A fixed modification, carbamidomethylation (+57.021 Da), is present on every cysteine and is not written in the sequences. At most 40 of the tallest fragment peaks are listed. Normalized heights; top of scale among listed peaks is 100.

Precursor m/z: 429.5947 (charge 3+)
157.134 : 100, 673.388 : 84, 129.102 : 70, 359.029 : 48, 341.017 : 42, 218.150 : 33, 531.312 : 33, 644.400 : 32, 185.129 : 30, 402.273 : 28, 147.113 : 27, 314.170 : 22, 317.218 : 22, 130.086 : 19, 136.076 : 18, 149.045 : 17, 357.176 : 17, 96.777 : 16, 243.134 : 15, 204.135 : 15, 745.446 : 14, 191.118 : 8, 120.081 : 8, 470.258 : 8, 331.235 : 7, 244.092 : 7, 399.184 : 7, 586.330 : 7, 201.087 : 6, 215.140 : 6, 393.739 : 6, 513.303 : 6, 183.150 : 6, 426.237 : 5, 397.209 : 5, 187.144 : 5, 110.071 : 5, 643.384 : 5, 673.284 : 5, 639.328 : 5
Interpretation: VKSNLTLEAIAK (prob. 99%)
Modified residues: none
Calculated mass: 1285.7606 Da
Explained intensity: 37%
Bonds covered: 7 of 11
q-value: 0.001
Source protein: Trigger factor (tig, P80698)
Location: 357-368
Organism: Bacillus subtilis
Order not shown by the fragments: V1-L5
Identified fragments: 129.10 [y1-H2O+], 218.15 [y2+], 531.31 [y5+], 644.40 [y6+], 402.27 [y4+], 147.11 [y1+], 314.17 [internal LEA], 130.09 [y1-NH3+], 745.45 [y7+], 470.26 [b9-NH3++], 331.24 [y3+], 513.30 [y5-H2O+], 643.38 [b6+]

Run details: Organisms in this study: Escherichia coli and Bacillus subtilis subsp. subtilis 6051-HGW. Experimental condition: strain: ATCC 6051; material: cells; medium: Bacillus minimal medium with glucose; treatment: glucose-2-13C labeling; dose: 0% 13C2 glucose (natural abundance). Digestion was done with trypsin. Instrument: Q Exactive Plus, HCD.